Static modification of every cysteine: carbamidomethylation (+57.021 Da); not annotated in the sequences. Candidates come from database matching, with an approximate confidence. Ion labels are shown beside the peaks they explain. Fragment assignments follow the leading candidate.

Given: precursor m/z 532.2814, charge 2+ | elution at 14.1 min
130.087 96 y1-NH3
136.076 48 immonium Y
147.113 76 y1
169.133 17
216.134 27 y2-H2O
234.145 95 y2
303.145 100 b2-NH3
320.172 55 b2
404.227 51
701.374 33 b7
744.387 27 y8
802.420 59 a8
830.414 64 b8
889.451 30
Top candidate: YRPVAGGESK
Probability correct: 0.90
Molecular formula: C46H74N14O15 | Monoisotopic mass: 1062.5458 Da | Error: +2.3 ppm | Share of listed intensity explained: 87% | Cleavages seen: 4 of 9 | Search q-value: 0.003 | Protein match: Collagen alpha-1(XII) chain (COL12A1, A0A3Q2HPX3) | Residues: 757-766 | Measured neutral mass: 1062.548 Da | Order taken from the database: Y1-R2, P3-G7

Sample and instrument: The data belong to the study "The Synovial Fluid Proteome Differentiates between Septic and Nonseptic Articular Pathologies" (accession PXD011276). The sample analysed here came from Equus caballus. The digesting enzyme was trypsin. Run on Q Exactive.